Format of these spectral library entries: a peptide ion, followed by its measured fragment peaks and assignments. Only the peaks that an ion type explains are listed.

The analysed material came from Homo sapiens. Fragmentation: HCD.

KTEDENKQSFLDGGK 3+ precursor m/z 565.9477
979.522 / 573 y9
851.429 / 2474 y8
845.400 / 2168 b7
834.407 / 2423 y8-NH3
833.419 / 954 y8-H2O
784.370 / 4624 y14²⁺
775.860 / 2344 y14-NH3²⁺
775.367 / 963 b14²⁺
766.858 / 529 b14-NH3²⁺
734.341 / 1874 y13²⁺ isotope
733.844 / 1636 y13²⁺
725.338 / 1178 y13-NH3²⁺
723.371 / 8359 y7
717.310 / 1362 b6
705.358 / 528 y7-H2O
700.280 / 1210 b6-NH3
669.322 / 900 y12²⁺
636.339 / 2263 y6
611.811 / 566 y11²⁺
603.263 / 898 b5
602.803 / 605 y11-H2O²⁺
560.272 / 3887 precursor-NH3³⁺
559.946 / 562 precursor-H2O³⁺
547.289 / 658 y10²⁺
489.270 / 2695 y5
487.740 / 533 b8²⁺ isotope
487.234 / 500 b8²⁺
478.727 / 1039 b8-NH3²⁺
478.230 / 772 b8-H2O²⁺
474.223 / 1375 b4
417.213 / 1005 y8-H2O²⁺
414.694 / 584 b7-NH3²⁺
376.185 / 3894 y4
359.196 / 584 b3
346.126 / 570 internal-TED
261.157 / 7905 y3
245.078 / 677 internal-ED
243.146 / 511 y3-H2O
231.098 / 564 internal-TE
213.125 / 562 b2-NH3
204.135 / 1046 y2
203.103 / 487 internal-TE-CO
147.114 / 1683 y1
130.087 / 1052 y1-NH3
129.103 / 10000 y1-H2O
120.082 / 744 Imm-F
Match confidence: high, 99%

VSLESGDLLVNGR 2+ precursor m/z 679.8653
1259.635 / 774 y12
1172.615 / 1288 y11
1059.539 / 4683 y10
1042.504 / 238 y10-NH3
1041.517 / 649 y10-H2O
1013.535 / 245 b10
930.498 / 10000 y9
914.475 / 1017 b9
896.461 / 606 b9-H2O
843.467 / 4707 y8
801.389 / 547 b8
786.444 / 1313 y7
783.377 / 272 b8-H2O
688.301 / 494 b7
671.410 / 1245 y6
670.852 / 1638 precursor-H2O²⁺
630.330 / 737 y12²⁺
621.318 / 246 y12-H2O²⁺
586.817 / 2913 y11²⁺
578.304 / 209 y11-NH3²⁺
577.813 / 1160 y11-H2O²⁺
558.336 / 2788 y5
516.265 / 256 b5
498.250 / 523 b5-H2O
445.251 / 3579 y4
429.234 / 2084 b4
411.223 / 330 b4-H2O
401.241 / 898 a4
346.182 / 3250 y3
330.166 / 1433 internal-SLE
300.189 / 814 b3
282.181 / 3171 b3-H2O
243.134 / 1843 internal-LE
232.139 / 863 y2
215.139 / 960 internal-LE-CO
201.122 / 717 internal-SL
187.108 / 1263 b2
175.118 / 223 y1
173.128 / 251 internal-SL-CO
159.112 / 533 a2
Match confidence: high, 99%

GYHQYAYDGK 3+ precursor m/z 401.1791
720.308 / 1681 b6
703.281 / 781 b6-NH3
649.272 / 1670 b5
632.245 / 959 b5-NH3
592.250 / 215 internal-YHQY
572.757 / 422 y9²⁺
564.247 / 289 y9-NH3²⁺
553.260 / 3123 y5
491.223 / 1400 y8²⁺
486.209 / 1068 b4
482.223 / 10000 y4
469.182 / 870 b4-NH3
464.214 / 757 y4-H2O
429.187 / 445 internal-YHQ
360.657 / 473 b6²⁺
358.149 / 594 b3
352.146 / 357 b6-NH3²⁺
340.141 / 305 b3-H2O
325.138 / 475 b5²⁺
319.160 / 4229 y3
316.626 / 280 b5-NH3²⁺
302.133 / 275 y3-NH3
301.151 / 239 y3-H2O
279.097 / 509 internal-YD
277.134 / 332 y5²⁺
266.124 / 663 internal-HQ
241.615 / 1157 y4²⁺
235.108 / 335 internal-YA
207.112 / 478 internal-YA-CO
204.134 / 6455 y2
193.097 / 1227 a2
187.107 / 320 y2-NH3
186.123 / 828 y2-H2O
147.113 / 797 y1
136.075 / 7568 Imm-Y
130.086 / 406 y1-NH3
129.102 / 1605 y1-H2O
110.071 / 1044 Imm-H
Match confidence: high, 99%

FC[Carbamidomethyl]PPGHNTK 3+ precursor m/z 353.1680
750.390 / 213 y7
653.336 / 5454 y6
636.309 / 625 y6-NH3
635.326 / 837 y6-H2O
556.284 / 1609 y5
507.231 / 703 internal-PGHNT
503.236 / 295 internal-PPGHN
499.263 / 789 y4
481.250 / 205 y4-H2O
406.183 / 969 internal-PGHN
389.193 / 478 internal-PPGH
375.698 / 2434 y7²⁺
366.693 / 451 y7-H2O²⁺
362.203 / 1023 y3
345.177 / 227 y3-NH3
327.172 / 2795 y6²⁺
318.167 / 375 y6-H2O²⁺
309.130 / 229 internal-GHN
308.106 / 643 b2
292.140 / 641 internal-PGH
280.112 / 586 a2
252.109 / 472 internal-HN
248.161 / 449 y2
195.088 / 226 internal-GH
147.113 / 1267 y1
133.043 / 820 Imm-C(cam)
130.086 / 1036 y1-NH3
129.102 / 2240 y1-H2O
120.081 / 10000 Imm-F
110.071 / 358 Imm-H
Match confidence: high, 99%